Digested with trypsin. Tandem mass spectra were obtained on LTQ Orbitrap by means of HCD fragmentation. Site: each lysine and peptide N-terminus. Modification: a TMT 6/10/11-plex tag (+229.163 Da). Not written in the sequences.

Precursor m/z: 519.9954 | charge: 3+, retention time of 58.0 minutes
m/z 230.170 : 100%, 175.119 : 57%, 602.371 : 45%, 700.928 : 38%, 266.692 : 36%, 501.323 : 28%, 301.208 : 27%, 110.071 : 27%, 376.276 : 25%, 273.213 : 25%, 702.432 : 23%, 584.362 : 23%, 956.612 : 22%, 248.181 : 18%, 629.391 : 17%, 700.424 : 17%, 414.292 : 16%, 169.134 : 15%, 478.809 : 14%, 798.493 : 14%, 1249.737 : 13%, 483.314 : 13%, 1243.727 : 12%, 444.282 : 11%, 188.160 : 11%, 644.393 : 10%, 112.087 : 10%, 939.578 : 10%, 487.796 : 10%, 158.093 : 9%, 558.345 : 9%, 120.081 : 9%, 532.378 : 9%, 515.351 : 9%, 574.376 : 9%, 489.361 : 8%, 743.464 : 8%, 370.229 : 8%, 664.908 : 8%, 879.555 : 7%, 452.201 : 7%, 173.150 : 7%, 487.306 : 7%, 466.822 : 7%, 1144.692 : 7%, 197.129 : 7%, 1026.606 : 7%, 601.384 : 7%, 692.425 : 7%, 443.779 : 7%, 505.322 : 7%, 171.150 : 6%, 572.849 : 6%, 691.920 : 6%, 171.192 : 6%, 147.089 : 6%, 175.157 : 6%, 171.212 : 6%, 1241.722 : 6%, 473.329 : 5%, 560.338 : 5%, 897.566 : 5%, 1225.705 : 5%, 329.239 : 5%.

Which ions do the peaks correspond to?
112.087: imm(R-NH3)
158.093: y1-NH3
169.134: int. PV-CO
175.119: y1
197.129: int. PV
230.170: cleaved tag
266.692: y2++
273.213: a1
301.208: b1
414.292: b2
473.329: a3
478.809: y6++
483.314: b3-H2O
487.306: int. EK
501.323: b3
515.351: y2-NH3
532.378: y2
572.849: y8++
574.376: a4
584.362: b4-H2O
602.371: b4
629.391: y9++
644.393: y3-NH3
743.464: y4-NH3
798.493: b6
879.555: b7-H2O
897.566: b7
939.578: y6-NH3
956.612: y6
1026.606: b8
1144.692: y8

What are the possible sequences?
ALSTPVVEKR
Confidence: confident, 99%
Also possible: -

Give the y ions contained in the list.
y1, y2, y6, y8 and y9.